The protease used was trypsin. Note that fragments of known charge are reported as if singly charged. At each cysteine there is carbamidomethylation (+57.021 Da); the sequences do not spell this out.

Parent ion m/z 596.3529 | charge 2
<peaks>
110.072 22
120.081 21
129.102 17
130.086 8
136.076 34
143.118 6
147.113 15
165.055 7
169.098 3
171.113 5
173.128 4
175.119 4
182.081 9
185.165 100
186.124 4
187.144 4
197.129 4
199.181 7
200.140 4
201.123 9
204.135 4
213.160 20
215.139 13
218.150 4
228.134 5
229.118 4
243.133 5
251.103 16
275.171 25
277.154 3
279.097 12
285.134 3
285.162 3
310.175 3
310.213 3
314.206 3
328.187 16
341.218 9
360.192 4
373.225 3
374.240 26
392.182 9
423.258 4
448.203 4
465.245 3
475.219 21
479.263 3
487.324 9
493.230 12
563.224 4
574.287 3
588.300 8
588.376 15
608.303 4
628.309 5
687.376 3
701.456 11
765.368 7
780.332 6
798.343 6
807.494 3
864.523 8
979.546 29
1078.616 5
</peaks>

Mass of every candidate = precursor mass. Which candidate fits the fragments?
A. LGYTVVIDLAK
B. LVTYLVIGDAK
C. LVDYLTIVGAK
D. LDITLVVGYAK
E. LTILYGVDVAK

LVDYLTIVGAK, candidate C. Matched ions (b and y): 4 for A, 6 for B, 12 for C, 4 for D and 4 for E.

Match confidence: near certain, 99%
Assignments: 129.102 -> y1-H2O | 130.086 -> y1-NH3 | 136.076 -> immonium Y | 147.113 -> y1 | 185.165 -> a2 | 187.144 -> int(LT-CO) | 197.129 -> int(LT-H2O) | 200.140 -> y2-H2O | 201.123 -> y2-NH3 | 213.160 -> b2 | 215.139 -> int(LT) | 218.150 -> y2 | 228.134 -> int(VGA) | 251.103 -> int(DY-CO) | 275.171 -> y3 | 277.154 -> int(YL) | 279.097 -> int(DY) | 310.175 -> b3-H2O | 314.206 -> int(TIV) | 328.187 -> b3 | 341.218 -> int(IVGA) | 374.240 -> y4 | 392.182 -> int(DYL) | 487.324 -> y5 | 493.230 -> int(DYLT) | 588.376 -> y6 | 687.376 -> b6-H2O | 701.456 -> y7 | 864.523 -> y8 | 979.546 -> y9 | 1078.616 -> y10